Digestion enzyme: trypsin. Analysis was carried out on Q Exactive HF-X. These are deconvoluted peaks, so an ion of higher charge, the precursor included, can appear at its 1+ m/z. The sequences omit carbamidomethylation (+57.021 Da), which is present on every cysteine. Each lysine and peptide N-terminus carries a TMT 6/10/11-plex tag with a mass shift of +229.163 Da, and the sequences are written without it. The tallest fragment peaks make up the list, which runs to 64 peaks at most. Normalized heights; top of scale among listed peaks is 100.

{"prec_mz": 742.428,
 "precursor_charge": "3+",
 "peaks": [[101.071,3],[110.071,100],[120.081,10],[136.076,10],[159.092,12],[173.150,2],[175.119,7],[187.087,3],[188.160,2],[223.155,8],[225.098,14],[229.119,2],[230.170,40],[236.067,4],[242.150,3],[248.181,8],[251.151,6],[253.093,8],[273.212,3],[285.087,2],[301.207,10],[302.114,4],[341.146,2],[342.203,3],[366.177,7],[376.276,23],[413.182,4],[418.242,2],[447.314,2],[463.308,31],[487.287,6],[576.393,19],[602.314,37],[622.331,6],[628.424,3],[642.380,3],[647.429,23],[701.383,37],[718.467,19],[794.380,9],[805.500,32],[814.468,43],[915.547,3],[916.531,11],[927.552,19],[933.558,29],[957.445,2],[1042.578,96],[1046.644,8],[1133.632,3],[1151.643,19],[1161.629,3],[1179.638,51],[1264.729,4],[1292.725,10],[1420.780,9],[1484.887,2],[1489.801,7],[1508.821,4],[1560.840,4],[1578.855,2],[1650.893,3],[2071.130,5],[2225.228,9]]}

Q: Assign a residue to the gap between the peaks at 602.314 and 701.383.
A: That is a gap of 99.069, so it matches valine (V) (residue mass 99.068).

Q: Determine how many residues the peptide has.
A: It contains 16 residues.

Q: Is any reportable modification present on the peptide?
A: The answer is no.

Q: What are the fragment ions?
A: 110.071 [Imm-H]; 1042.578 [b7]; 1179.638 [b8]; 814.468 [b5]; 230.170 [whole tag]; 602.314 [b3]; 701.383 [b4]; 805.500 [y6]; 463.308 [y2]; 933.558 [y7]; 647.429 [y4]; 376.276 [y1]; 1151.643 [a8]; 576.393 [y3]; 927.552 [b6]; 718.467 [y5]; 225.098 [internal DH-CO]; 159.092 [Imm-W]; 916.531 [y7-NH3]; 301.207 [b1]; 1292.725 [b9]; 1420.780 [b10]; 253.093 [internal DH]; 1046.644 [y8]; 223.155 [y2-H2O(2+)]; 1489.801 [b11-H2O]; 366.177 [internal LDH]; 251.151 [internal HI]; 487.287 [b2]; 302.114 [internal WD]; 1264.729 [a9]; 1560.840 [b12-H2O]; 242.150 [internal IQ]; 273.212 [a1]; 1161.629 [b8-H2O]; 342.203 [internal LLD]; 101.071 [Imm-Q]; 915.547 [y7-H2O]; 229.119 [internal LD]; 1578.855 [b12]

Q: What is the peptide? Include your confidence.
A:
1) AWDVLLDHIQSAALSK (prob. 0.99)